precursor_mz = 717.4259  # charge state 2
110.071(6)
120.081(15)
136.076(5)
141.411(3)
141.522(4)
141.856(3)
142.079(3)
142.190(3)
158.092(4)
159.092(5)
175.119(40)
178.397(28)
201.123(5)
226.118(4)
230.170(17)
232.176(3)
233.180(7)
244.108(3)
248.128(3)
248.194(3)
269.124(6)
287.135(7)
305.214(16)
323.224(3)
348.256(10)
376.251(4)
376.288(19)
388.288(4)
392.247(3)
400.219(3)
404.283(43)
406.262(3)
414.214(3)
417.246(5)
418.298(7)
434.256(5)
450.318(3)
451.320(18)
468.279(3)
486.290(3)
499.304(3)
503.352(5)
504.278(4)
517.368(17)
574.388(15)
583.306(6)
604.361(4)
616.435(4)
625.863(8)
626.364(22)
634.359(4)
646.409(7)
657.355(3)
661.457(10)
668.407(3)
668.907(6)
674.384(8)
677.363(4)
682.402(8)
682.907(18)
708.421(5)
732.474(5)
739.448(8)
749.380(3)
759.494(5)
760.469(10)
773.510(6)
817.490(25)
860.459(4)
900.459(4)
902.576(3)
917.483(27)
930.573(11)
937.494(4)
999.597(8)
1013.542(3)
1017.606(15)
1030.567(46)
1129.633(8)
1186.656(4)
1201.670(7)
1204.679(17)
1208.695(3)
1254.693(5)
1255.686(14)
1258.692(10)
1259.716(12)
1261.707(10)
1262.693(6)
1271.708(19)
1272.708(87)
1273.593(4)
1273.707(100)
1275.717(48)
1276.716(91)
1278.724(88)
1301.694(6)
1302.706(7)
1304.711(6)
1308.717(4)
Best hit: (+304.21)-VLGWGLSLER (0.99)
Mods: a TMTpro tag on the N-terminus
Chemical formula: C60[13C]7H109N15[15N]2O17
Calculated monoisotopic mass: 1432.8363 Da
Share of listed intensity explained: 29%
Bonds covered: 8 of 9
Protein: Phenylalanine--tRNA ligase alpha subunit (FRS2, P15625)
Protein's organism: Saccharomyces cerevisiae
Observed mass: 1432.837 Da
Peak labels: 158.092 -> y1-NH3, 159.092 -> immonium W, 175.119 -> y1, 287.135 -> y2-NH3, 305.214 -> tag ion, 376.288 -> a1, 400.219 -> y3-NH3, 404.283 -> b1, 414.214 -> int. LGWG, 417.246 -> y3, 504.278 -> y4, 517.368 -> b2, 574.388 -> b3, 657.355 -> y6-NH3, 674.384 -> y6, 708.421 -> prec-H2O²⁺, 732.474 -> a4, 760.469 -> b4, 817.490 -> b5, 860.459 -> y7, 900.459 -> y8-NH3, 902.576 -> a6, 917.483 -> y8, 930.573 -> b6, 999.597 -> b7-H2O, 1013.542 -> y9-NH3, 1017.606 -> b7, 1030.567 -> y9

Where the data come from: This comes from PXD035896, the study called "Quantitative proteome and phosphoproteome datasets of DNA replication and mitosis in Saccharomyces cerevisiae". This one is from Saccharomyces cerevisiae. Cells harvested by centrifugation, rinsed with 20% TCA, digested, TMT-labelled and multiplexed; proteome and phosphopeptide-enriched fractions analysed on Orbitrap Fusion Lumos and Orbitrap Eclipse. Conditions of this sample: strain: W303; material: cells; genotype: wild type; medium: YEPD (yeast extract, peptone, glucose); method: TMT isobaric labelling. Peptides were generated by digestion with trypsin. Acquired with HCD fragmentation.